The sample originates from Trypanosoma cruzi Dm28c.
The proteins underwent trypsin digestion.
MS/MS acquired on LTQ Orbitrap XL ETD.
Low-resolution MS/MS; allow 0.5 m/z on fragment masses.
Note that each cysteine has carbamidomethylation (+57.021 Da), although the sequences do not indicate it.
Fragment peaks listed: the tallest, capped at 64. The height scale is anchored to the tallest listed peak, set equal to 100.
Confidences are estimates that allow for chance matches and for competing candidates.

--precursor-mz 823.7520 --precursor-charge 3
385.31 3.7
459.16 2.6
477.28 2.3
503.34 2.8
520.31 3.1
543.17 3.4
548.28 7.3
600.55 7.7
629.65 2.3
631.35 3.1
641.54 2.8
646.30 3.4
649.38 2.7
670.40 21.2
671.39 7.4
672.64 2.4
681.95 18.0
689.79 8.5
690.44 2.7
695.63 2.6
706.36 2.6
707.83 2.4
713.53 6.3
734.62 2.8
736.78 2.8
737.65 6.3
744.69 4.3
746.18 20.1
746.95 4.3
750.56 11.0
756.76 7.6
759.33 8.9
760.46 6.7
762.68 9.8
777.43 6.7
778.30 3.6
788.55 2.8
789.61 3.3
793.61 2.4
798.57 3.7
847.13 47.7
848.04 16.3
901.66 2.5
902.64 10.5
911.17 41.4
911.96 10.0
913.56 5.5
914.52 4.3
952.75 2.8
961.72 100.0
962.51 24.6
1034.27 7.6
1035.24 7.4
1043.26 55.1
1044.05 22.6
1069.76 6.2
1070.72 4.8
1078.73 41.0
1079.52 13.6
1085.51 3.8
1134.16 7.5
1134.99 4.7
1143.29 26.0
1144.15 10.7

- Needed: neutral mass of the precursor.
  Multiplying (m/z − 1.00728) by 3 gives a neutral mass of 2468.234 Da.

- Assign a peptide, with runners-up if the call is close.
  ALEAYTQAMQYNSSLKPTSPIR - almost certain

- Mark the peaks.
  670.40 = y(6)+, 671.39 = y(6)+ iso1, 681.95 = y(12)++, 746.18 = y(13)++, 759.33 = b(7)-H2O+, 762.68 = y(20)+++, 847.13 = y(15)++, 911.17 = y(16)++, 961.72 = y(17)++, 1043.26 = y(18)++ or b(19)++, 1078.73 = y(19)++, 1085.51 = y(10)+, 1143.29 = y(20)++

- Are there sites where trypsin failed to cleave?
  Count: 0.

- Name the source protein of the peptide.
  14-3-3 protein (TCDM_00612, V5C116), residues 151 to 172.